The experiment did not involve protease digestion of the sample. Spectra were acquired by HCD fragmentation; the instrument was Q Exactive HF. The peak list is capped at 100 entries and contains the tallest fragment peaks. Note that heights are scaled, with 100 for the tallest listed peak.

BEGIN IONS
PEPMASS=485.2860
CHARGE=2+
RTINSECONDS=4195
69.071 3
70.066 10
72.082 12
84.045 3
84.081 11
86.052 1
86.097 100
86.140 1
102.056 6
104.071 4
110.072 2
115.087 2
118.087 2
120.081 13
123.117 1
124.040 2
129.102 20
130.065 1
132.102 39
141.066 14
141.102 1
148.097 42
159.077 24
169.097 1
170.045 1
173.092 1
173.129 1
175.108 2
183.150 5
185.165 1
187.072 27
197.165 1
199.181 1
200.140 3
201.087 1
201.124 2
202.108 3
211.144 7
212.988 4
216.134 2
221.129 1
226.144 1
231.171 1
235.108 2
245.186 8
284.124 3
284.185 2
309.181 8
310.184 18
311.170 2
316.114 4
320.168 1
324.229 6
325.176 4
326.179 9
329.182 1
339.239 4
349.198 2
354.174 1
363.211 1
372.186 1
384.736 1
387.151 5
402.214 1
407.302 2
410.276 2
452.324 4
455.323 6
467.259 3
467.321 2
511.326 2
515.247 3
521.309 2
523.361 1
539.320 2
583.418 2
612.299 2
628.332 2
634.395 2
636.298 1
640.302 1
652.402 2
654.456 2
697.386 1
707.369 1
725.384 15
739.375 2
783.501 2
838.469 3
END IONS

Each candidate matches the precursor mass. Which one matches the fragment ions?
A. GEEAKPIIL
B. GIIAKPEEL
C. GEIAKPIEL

Choice A (GEEAKPIIL). Matched b and y ion counts: 13 for A, 2 for B and 4 for C.

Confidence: 0.99
Ion assignments: 132.102 [y1], 245.186 [y2], 455.323 [y4], 583.418 [y5], 654.456 [y6], 783.501 [y7], 187.072 [b2], 316.114 [b3], 387.151 [b4], 515.247 [b5], 612.299 [b6], 725.384 [b7], 838.469 [b8], 707.369 [b7-H2O], 159.077 [a2], 697.386 [a7], 173.092 [EA-CO internal], 183.150 [PI-CO internal], 200.140 [AK internal], 201.087 [EA internal], 211.144 [PI internal], 311.170 [EAK-H2O internal], 324.229 [PII internal], 329.182 [EAK internal], 339.239 [KPI internal], 410.276 [AKPI internal], 452.324 [KPII internal], 70.066 [immonium P], 84.045 [immonium E-H2O], 84.081 [immonium K-NH3], 86.097 [immonium L/I], 102.056 [immonium E]